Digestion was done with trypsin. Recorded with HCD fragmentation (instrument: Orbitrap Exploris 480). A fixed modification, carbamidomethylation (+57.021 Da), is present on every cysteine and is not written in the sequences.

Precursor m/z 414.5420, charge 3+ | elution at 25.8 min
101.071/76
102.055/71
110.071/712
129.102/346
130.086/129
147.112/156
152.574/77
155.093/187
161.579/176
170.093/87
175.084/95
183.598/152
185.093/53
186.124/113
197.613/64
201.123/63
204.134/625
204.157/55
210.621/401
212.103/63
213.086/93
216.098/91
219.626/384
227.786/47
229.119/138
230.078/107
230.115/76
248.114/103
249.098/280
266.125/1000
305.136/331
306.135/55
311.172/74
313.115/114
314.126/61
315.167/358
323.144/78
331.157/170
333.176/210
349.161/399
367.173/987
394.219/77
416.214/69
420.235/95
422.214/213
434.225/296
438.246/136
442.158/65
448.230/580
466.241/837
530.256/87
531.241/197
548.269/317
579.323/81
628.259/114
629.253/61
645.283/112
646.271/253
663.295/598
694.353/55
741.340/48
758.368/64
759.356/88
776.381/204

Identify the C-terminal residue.
The residue is lysine (K).

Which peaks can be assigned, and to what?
{"147.112": "y1", "204.134": "y2", "333.176": "y3", "434.225": "y4", "548.269": "y5", "663.295": "y6", "776.381": "y7", "266.125": "b2", "367.173": "b3", "466.241": "b4", "579.323": "b5", "694.353": "b6", "129.102": "y1-H2O", "130.086": "y1-NH3", "186.124": "y2-H2O", "315.167": "y3-H2O", "416.214": "y4-H2O", "530.256": "y5-H2O", "531.241": "y5-NH3", "645.283": "y6-H2O", "646.271": "y6-NH3", "323.144": "y6-H2O++", "758.368": "y7-H2O", "759.356": "y7-NH3", "248.114": "b2-H2O", "249.098": "b2-NH3", "349.161": "b3-H2O", "175.084": "b3-H2O++", "448.230": "b4-H2O", "438.246": "a4", "201.123": "internal-TV", "212.103": "internal-QT-H2O", "216.098": "internal-NT", "229.119": "internal-LD", "230.078": "internal-DN", "230.115": "internal-QT", "101.071": "imm Q", "102.055": "imm E", "110.071": "imm H"}

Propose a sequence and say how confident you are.
- HQTVLDNTEGK - almost certain

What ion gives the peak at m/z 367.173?
What appears at m/z 367.173 is b3, namely the first 3 residues (HQT), charge 1+.

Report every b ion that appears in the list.
b2, b3, b4, b5 and b6.

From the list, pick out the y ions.
y1, y2, y3, y4, y5, y6 and y7.